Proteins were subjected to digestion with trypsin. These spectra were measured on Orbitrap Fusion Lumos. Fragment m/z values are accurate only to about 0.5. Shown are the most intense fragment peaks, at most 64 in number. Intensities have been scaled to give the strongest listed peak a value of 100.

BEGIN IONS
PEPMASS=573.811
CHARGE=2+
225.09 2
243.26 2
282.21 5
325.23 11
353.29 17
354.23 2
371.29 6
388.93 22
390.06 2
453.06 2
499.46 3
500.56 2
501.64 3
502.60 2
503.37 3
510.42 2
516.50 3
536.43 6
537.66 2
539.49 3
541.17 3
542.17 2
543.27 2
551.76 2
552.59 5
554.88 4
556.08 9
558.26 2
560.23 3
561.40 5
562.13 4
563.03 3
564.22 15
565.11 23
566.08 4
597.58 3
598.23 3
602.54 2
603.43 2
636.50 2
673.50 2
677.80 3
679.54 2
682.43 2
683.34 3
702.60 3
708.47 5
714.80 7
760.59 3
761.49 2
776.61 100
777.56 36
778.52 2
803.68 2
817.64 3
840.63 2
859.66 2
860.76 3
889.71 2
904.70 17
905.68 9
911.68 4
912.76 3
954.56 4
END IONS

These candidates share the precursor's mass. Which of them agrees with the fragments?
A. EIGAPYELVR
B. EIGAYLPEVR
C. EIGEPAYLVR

A = EIGAPYELVR.

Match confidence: 0.99
Peak identities: 243.26 -> b2; 282.21 -> b3-H2O; 353.29 -> b4-H2O; 354.23 -> b4-H2O 13C; 371.29 -> b4; 388.93 -> y6++; 499.46 -> y4-NH3; 516.50 -> y4; 565.11 -> precursor-H2O++; 679.54 -> y5; 760.59 -> b7; 776.61 -> y6; 777.56 -> y6 13C; 904.70 -> y8; 905.68 -> y8 13C; 954.56 -> b9-H2O